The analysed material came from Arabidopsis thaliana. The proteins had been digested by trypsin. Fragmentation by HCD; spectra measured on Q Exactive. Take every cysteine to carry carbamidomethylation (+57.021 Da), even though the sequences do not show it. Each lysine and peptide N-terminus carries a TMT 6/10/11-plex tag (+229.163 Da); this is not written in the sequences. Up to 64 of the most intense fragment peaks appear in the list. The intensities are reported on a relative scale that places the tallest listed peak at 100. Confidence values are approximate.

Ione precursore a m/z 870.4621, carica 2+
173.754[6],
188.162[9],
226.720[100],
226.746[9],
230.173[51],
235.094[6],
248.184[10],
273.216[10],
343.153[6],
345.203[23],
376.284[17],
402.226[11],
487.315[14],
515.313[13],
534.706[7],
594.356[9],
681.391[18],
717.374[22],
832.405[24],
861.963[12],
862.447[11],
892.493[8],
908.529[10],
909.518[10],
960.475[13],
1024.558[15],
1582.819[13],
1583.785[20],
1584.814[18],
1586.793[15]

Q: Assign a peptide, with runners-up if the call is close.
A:
1) DGLSDDQVSSMK	0.99

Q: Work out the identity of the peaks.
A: 230.173 = cleaved tag; 832.405 = b6; 345.203 = b1; 717.374 = b5; 681.391 = y4; 376.284 = y1; 487.315 = a3; 960.475 = b7; 515.313 = b3; 861.963 = precursor-NH3^2; 402.226 = b2; 909.518 = y6 M+1; 908.529 = y6; 594.356 = y3

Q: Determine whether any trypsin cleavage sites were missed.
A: No, none.

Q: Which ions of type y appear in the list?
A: y1, y3, y4 and y6.

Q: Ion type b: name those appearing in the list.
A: b1, b2, b3, b5, b6 and b7.

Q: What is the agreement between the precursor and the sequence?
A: The computed m/z is 870.4479; the error is therefore +16.3 ppm.